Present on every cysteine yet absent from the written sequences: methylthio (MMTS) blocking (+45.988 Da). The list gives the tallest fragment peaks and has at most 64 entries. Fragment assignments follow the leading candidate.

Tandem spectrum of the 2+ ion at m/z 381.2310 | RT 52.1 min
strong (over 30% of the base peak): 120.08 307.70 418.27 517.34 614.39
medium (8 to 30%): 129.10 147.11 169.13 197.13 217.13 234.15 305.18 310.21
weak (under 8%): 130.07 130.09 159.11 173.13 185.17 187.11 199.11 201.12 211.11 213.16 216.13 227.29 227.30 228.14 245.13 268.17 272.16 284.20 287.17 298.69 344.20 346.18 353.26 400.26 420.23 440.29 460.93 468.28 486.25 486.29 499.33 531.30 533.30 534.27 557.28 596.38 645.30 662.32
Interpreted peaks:
  147.11 y1
  234.15 y2
  305.18 y3
  418.27 y4
  517.34 y5
  614.39 y6
  307.70 y6^2+
  245.13 b2
  344.20 b3
  129.10 y1-18
  130.09 y1-17
  216.13 y2-18
  287.17 y3-18
  400.26 y4-18
  201.12 y4-17^2+
  499.33 y5-18
  596.38 y6-18
  298.69 y6-18^2+
  217.13 a2
  169.13 int. PV-28
  185.17 int. VL-28
  197.13 int. PV
  213.16 int. VL
  272.16 int. LAS
  284.20 int. VLA
  310.21 int. PVL
  468.28 int. PVLAS
  120.08 imm F
Candidates:
1. FPVLASK (99%)
Elemental formula: C37H60N8O9
Precursor mass error: -1.2 ppm
Matched intensity: 90%
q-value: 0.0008
Measured neutral mass: 760.447 Da

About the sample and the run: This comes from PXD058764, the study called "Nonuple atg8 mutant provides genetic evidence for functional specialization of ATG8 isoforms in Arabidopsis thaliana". organism=Arabidopsis thaliana. Recorded for this sample: strain: Col-0; material: seedlings, 7-day-old; extract: streptavidin pull-down of biotinylated proteins, on-bead trypsin digest. Proteins were cut into peptides with trypsin. Instrument used: Orbitrap Exploris 480. Fragmentation used: HCD.